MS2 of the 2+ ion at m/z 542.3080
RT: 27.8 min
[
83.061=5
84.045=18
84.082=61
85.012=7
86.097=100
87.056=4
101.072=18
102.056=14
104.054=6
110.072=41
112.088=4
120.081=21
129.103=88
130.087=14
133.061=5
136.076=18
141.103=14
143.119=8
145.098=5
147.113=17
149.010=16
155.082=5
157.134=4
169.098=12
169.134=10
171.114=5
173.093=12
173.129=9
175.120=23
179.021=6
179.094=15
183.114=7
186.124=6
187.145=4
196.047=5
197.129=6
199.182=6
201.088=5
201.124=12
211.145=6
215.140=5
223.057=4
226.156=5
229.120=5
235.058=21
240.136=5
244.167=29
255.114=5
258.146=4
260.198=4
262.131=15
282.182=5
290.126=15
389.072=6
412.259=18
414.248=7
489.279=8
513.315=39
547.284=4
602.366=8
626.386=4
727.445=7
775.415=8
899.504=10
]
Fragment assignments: imm(Q-NH3) 84.045; imm(K-NH3) 84.082; imm(L/I) 86.097; imm(Q) 101.072; y1-H2O 129.103; y1-NH3 130.087; y1 147.113; a2 201.124; y2-H2O 226.156; b2 229.120; y2 244.167; y4 412.259; y6 626.386; y7 727.445
Suggested sequence: LDQTITPAPK (prob. 0.99)
PTMs: none
Molecular formula: C48H82N12O16
Theoretical neutral mass: 1082.5972 Da
Precursor mass error: +3.9 ppm
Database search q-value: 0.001
Precursor neutral mass: 1082.601 Da

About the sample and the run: The study's record names Candidatus Kuenenia stuttgartensis and Candidatus Brocadia sapporoensis. Sample details: material: enrichment culture biomass. The proteins were cleaved with trypsin. For these measurements the instrument was Q Exactive and fragmentation was done by HCD.